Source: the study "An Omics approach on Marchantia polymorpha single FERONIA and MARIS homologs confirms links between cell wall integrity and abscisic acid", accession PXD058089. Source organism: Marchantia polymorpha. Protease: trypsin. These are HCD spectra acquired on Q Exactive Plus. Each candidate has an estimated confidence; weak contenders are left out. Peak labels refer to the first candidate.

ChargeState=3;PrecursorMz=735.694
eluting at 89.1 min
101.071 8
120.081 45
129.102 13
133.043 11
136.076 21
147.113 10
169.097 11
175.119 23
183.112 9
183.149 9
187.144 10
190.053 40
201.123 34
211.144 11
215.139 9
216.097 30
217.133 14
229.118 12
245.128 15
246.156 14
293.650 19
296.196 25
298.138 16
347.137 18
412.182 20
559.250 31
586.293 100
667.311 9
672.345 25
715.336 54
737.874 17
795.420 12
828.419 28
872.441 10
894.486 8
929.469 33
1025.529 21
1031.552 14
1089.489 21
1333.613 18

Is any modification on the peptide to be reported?
Yes. Modification entry: carbamidomethylation on C11.

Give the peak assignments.
175.119 y1 +R; 246.156 y2 +A; 586.293 y5 +PNE; 293.650 y5++; 715.336 y6 +E; 828.419 y7 +I; 929.469 y8 +T; 1089.489 y9 +C(cam); 1333.613 y11 +PF; 667.311 y11++; 201.123 b2 +LS; 183.112 b2-H2O; 296.196 b3-H2O; 169.097 int(PA); 183.149 int(IP-CO); 187.144 int(TI-CO); 211.144 int(IP); 215.139 int(TI); 217.133 int(FP-CO); 245.128 int(FP); 298.138 int(PAE); 412.182 int(PAEN); 559.250 int(PAENF); 120.081 Imm-F; 133.043 Imm-C(cam)

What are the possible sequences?
1) LSIPAENFPFC(cam)TIEPNEAR - confident, 99%

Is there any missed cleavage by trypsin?
Zero missed sites.

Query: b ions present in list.
b2.